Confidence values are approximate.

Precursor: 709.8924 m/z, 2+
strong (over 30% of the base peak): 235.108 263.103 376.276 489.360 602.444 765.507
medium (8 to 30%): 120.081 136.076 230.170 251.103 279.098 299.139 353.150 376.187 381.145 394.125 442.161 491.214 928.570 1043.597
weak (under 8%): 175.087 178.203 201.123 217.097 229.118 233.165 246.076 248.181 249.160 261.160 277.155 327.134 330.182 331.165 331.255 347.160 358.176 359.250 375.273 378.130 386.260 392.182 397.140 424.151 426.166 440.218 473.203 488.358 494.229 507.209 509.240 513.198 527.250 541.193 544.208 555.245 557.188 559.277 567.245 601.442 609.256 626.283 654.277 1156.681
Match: DFIDYYLIK(+229.16) (secure, 99%)
Intensity explained: 87%; Bond coverage: 7 of 8; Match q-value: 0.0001
Peak labels: 376.276 -> y1, 235.108 -> a2, 489.360 -> y2, 602.444 -> y3, 765.507 -> y4, 263.103 -> b2, 136.076 -> imm Y, 928.570 -> y5, 1043.597 -> y6, 230.170 -> tag ion, 279.098 -> internal-DY, 251.103 -> internal-DY-CO, 376.187 -> b3, 442.161 -> internal-DYY, 491.214 -> b4, 120.081 -> imm F, 299.139 -> internal-YY-CO, 229.118 -> internal-ID, 392.182 -> internal-IDY, 327.134 -> internal-YY, 233.165 -> internal-FI-CO, 249.160 -> internal-YL-CO, 555.245 -> internal-IDYY, 358.176 -> b3-H2O, 654.277 -> b5, 277.155 -> internal-YL, 261.160 -> internal-FI, 359.250 -> y1-NH3, 440.218 -> internal-YYL, 201.123 -> internal-ID-CO, 1156.681 -> y7, 626.283 -> a5, 473.203 -> b4-H2O

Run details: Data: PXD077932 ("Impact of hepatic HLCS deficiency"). The sample analysed here came from Mus musculus. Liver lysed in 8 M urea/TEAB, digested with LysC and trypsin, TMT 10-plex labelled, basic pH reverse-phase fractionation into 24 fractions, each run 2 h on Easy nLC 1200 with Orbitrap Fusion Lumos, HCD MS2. Conditions of this sample: run type: fraction series; material: liver; genotype: Hlcs floxed; time: 24 h fasted; tmt mix: eGFP-injected control and iCre-injected Hlcs liver knockout; fraction: 1. Protein cleavage by trypsin. Precursors were fragmented using HCD; instrument: Orbitrap Fusion Lumos.